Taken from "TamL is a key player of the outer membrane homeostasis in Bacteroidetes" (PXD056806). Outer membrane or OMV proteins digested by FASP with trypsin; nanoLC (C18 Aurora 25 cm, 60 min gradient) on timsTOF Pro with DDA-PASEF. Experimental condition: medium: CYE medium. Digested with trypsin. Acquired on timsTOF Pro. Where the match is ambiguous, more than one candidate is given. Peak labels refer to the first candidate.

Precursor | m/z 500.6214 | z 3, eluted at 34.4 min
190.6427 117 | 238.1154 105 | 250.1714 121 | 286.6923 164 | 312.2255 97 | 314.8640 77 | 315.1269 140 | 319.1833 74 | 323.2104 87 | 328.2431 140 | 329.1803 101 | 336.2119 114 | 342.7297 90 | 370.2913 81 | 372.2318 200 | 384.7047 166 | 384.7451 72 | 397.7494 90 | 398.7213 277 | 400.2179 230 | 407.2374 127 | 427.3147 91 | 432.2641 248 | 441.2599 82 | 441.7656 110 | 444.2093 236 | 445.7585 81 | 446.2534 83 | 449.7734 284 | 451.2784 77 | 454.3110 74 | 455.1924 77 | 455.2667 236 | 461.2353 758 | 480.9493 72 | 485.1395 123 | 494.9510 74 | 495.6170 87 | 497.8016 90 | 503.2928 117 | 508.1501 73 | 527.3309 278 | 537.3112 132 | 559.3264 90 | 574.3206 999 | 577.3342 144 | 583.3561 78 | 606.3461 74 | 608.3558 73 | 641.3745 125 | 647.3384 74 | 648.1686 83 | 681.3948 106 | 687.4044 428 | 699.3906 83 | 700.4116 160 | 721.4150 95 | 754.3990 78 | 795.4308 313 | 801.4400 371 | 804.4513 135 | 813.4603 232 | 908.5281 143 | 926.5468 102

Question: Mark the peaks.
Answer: 461.24 -> y4 | 574.32 -> y5 +L | 687.40 -> y6 +L | 801.44 -> y7 +N | 527.33 -> b4 | 813.46 -> b7 +ATN | 407.24 -> b7(2+) | 926.55 -> b8 +L | 577.33 -> b10(2+) +LN | 329.18 -> y3-H2O | 444.21 -> y4-NH3 | 190.64 -> b3-H2O(2+) | 398.72 -> b7-NH3(2+) | 908.53 -> b8-H2O | 455.27 -> b8-NH3(2+) | 370.29 -> a3 | 494.95 -> precursor-NH3(3+) | 400.22 -> ATNL internal

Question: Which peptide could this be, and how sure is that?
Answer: RKLEATNLLNEAK (prob. 99%)

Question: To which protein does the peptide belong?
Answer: DUF2892 domain-containing protein (SAMN05444388_10382, A0A1M7DX48), residues 137 to 149.

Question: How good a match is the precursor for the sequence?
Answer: m/z (calc) = 500.6229; error = -2.9 ppm.